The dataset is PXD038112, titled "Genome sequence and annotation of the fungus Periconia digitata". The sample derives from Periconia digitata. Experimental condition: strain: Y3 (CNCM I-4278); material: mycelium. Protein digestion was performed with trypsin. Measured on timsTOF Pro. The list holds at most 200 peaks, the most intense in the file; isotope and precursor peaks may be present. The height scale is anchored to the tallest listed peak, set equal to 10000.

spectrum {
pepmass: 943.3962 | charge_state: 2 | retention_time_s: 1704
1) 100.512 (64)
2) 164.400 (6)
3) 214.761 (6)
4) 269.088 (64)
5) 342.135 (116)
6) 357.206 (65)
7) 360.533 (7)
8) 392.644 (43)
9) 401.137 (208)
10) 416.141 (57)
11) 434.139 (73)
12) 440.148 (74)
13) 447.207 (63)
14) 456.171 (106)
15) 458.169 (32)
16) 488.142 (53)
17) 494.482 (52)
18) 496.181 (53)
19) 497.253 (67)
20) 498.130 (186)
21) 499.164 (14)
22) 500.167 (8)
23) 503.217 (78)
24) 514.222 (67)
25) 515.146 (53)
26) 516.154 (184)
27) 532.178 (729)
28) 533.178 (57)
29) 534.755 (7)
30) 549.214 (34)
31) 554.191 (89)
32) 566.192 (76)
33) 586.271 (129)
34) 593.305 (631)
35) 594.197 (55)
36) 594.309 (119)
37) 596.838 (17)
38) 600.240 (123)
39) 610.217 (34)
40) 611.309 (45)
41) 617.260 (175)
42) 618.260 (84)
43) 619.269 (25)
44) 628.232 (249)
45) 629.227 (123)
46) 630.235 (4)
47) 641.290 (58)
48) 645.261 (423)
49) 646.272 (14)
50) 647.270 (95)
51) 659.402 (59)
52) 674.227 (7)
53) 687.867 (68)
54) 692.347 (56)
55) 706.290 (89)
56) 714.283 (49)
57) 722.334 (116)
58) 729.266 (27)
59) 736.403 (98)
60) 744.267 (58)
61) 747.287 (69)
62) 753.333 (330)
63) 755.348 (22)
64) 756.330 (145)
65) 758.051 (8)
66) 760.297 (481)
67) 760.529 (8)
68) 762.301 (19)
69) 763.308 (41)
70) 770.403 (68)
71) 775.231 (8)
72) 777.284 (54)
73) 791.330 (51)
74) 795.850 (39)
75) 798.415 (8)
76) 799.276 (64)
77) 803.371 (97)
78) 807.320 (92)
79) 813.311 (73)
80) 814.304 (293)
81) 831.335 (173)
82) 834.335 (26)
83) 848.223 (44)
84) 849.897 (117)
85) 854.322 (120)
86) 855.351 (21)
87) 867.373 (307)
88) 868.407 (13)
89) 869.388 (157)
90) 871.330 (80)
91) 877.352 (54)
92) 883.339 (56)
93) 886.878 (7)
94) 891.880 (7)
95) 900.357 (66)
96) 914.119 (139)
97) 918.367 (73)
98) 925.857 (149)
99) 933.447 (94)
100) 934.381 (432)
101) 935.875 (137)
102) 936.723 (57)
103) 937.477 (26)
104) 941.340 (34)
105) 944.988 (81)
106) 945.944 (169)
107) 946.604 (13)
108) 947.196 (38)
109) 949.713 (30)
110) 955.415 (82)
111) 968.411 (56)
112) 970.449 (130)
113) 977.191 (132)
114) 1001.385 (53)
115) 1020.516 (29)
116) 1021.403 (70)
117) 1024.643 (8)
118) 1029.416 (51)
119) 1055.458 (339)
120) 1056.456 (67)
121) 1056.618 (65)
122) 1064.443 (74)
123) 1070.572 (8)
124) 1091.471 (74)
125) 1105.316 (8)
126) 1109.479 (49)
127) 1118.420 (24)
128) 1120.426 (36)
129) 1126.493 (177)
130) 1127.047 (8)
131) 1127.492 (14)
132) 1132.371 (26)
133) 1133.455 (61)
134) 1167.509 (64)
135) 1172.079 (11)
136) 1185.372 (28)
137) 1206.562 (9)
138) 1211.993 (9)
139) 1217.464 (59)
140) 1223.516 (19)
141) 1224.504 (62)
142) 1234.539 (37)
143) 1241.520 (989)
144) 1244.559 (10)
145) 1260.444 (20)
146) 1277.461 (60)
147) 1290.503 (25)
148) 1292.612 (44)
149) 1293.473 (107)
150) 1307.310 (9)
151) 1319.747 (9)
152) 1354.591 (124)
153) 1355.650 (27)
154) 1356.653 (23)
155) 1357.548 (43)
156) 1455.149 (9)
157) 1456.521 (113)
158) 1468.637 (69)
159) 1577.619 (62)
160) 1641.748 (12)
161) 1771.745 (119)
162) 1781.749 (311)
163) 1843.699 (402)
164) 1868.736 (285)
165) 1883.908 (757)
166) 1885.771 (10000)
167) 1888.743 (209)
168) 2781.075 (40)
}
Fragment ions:
593.305,y4
753.333,y5 +C[Carbamidomethyl]
867.373,y6 +N
968.411,y7 +T
1055.458,y8 +S
1126.493,y9 +A
1241.520,y10 +D
1354.591,y11 +I
1771.745,y15
401.137,b4
532.178,b5 +M
645.261,b6 +I
760.297,b7 +D
831.335,b8 +A
918.367,b9 +S
1133.455,b11 +TN
1293.473,b12 +C[Carbamidomethyl]
1109.479,y9-NH3
1223.516,y10-H2O
1224.504,y10-NH3
1468.637,y12-NH3
791.330,y13-H2O(2+)
877.352,y15-H2O(2+)
269.088,b3-H2O
515.146,b5-NH3
628.232,b6-NH3
813.311,b8-H2O
814.304,b8-NH3
900.357,b9-H2O
1001.385,b10-H2O
934.381,p-H2O(2+)
1885.771,p
533.178,b5+i
594.309,y4+i
1056.456,y8+i
1127.492,y9+i
Best hit: NGDNMIDASTNC[Carbamidomethyl]PWYK - 99%
Modified residues: carbamidomethylation on C12 | Theoretical neutral mass: 1884.7771 Da | Mass error: +0.4 ppm | Specificity: one end was not made by the enzyme | Residues whose order the peaks leave open: G2-N4, P13-K16